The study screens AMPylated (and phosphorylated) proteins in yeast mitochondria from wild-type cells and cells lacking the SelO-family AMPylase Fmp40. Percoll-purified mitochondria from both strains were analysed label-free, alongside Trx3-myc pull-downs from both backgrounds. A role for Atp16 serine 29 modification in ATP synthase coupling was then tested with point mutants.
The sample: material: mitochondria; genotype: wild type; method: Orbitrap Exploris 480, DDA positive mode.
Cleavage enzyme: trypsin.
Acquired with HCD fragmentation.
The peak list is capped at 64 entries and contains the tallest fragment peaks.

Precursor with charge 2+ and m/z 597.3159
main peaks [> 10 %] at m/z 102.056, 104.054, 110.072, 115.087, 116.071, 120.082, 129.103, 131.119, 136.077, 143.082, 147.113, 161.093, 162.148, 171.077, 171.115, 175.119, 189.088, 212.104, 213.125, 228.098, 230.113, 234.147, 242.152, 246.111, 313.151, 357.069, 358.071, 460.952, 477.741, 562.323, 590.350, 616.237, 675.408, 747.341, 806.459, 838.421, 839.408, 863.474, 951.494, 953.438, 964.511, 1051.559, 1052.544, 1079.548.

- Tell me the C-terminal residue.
  K, lysine.

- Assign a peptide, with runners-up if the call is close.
  AASTGMISQISK - 0.99

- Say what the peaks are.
  147.113 y1; 234.147 y2; 562.323 y5; 675.408 y6; 806.459 y7; 863.474 y8; 964.511 y9; 1051.559 y10; 143.082 b2; 230.113 b3; 129.103 y1-H2O; 212.104 b3-H2O; 313.151 b4-H2O; 115.087 a2; 161.093 internal-ST-CO; 171.077 internal-ST-H2O; 189.088 internal-ST; 228.098 internal-STG-H2O; 242.152 internal-QI; 246.111 internal-STG; 104.054 imm(M)

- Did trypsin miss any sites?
  Count: 0.

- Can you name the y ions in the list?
  y1, y2, y5, y6, y7, y8, y9 and y10.

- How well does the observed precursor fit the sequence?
  Expected m/z 597.3134; deviation +4.2 ppm.